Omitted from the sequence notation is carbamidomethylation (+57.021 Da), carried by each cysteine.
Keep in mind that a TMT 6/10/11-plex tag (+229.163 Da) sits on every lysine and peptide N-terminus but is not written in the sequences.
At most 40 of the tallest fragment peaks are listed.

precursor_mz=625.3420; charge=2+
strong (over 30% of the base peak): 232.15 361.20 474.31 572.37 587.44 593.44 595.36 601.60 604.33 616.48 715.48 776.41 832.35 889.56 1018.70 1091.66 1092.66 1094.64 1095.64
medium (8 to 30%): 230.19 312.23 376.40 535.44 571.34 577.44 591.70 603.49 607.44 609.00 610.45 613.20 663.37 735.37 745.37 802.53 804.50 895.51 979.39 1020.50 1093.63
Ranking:
* MLLQSSEGR	99%
PTMs: only the fixed ones; Calculated monoisotopic mass: 1248.6699 Da; Mass error: -0.4 ppm; Explained intensity: 42%; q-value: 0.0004; Protein: U5 small nuclear ribonucleoprotein 200 kDa helicase (SNRNP200, O75643); Precursor neutral mass: 1248.669 Da; Residues whose order the peaks leave open: G8-R9
What each peak is:
- y2, 232.15
- y3, 361.20
- y5, 535.44
- y6, 663.37
- y7, 776.41
- y8, 889.56
- b2, 474.31
- b3, 587.44
- b4, 715.48
- b5, 802.53
- b7, 1018.70
- parent-18(2+), 616.48

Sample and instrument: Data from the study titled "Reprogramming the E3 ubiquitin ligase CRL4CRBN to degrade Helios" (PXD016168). The sample under study is from Homo sapiens. The sample: run type: fraction series; strain: Jurkat; material: cells; health: T-cell acute lymphoblastic leukemia cell line; time: 4 hours; tmt channels: vehicle (DMSO) x3, ALV1 1 µM, ALV2 1 µM; fraction: 23. Protein digestion was performed with trypsin. Setup: Orbitrap Fusion Lumos, CID. Low-resolution MS/MS; allow 0.5 m/z on fragment masses.